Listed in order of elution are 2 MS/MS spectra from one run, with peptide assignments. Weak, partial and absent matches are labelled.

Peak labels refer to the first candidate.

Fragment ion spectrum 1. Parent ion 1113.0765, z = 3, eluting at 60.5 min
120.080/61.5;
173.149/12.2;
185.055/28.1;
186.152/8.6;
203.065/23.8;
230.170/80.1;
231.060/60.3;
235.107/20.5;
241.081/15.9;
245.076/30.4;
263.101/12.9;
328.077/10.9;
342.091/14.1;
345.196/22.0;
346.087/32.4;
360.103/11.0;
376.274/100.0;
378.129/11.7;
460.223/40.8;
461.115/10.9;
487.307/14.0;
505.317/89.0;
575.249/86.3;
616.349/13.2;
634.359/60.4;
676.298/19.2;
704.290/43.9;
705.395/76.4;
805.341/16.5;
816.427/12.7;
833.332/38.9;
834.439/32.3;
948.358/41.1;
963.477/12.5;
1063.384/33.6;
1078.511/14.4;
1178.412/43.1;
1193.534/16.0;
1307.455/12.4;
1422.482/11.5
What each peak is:
immonium F 120.080
int. DD-CO 203.065
cleaved tag 230.170
int. DD 231.060
int. DF-CO 235.107
int. DE 245.076
int. DF 263.101
int. DDE-H2O 342.091
b1 345.196
int. DDD 346.087
int. DDE 360.103
y1 376.274
int. DDF 378.129
b2 460.223
int. DDDD 461.115
y2-H2O 487.307
y2 505.317
b3 575.249
y3-H2O 616.349
y3 634.359
a4 676.298
b4 704.290
y4 705.395
a5 805.341
y5-H2O 816.427
b5 833.332
y5 834.439
b6 948.358
y6 963.477
b7 1063.384
y7 1078.511
b8 1178.412
y8 1193.534
b9 1307.455
b10 1422.482
Shortlist:
1. (tmt)-DDDEEDDDEDDDDDDFDDEEAEEK(tmt): 0.99
Modified residues: a TMT 6/10/11-plex tag on the N-terminus and a TMT 6/10/11-plex tag on K24
Molecular formula: C125[13C]8H187N27[15N]2O71

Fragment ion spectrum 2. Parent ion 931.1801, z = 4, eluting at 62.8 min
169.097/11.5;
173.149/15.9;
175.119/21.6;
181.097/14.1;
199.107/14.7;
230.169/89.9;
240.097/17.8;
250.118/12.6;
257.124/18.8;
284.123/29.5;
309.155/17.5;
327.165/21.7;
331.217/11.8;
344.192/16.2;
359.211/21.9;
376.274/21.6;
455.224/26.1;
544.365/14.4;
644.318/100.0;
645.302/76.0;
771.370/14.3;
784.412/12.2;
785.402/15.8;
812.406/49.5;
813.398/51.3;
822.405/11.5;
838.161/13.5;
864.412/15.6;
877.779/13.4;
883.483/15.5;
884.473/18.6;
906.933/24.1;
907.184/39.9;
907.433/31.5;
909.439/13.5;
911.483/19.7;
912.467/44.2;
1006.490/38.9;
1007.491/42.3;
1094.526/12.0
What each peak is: no ion series assigned
Shortlist: no peptide assigned

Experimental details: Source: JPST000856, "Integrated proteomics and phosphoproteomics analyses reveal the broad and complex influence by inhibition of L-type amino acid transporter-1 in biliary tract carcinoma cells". In terms of species, the sample is from Homo sapiens. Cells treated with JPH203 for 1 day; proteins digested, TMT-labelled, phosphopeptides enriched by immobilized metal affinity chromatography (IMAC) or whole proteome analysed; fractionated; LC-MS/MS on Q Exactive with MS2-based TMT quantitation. Recorded for this sample: strain: HuCCT1; material: biliary tract cancer cells; extract: IMAC phosphopeptide enrichment. The protease here was trypsin. Instrument used: Q Exactive.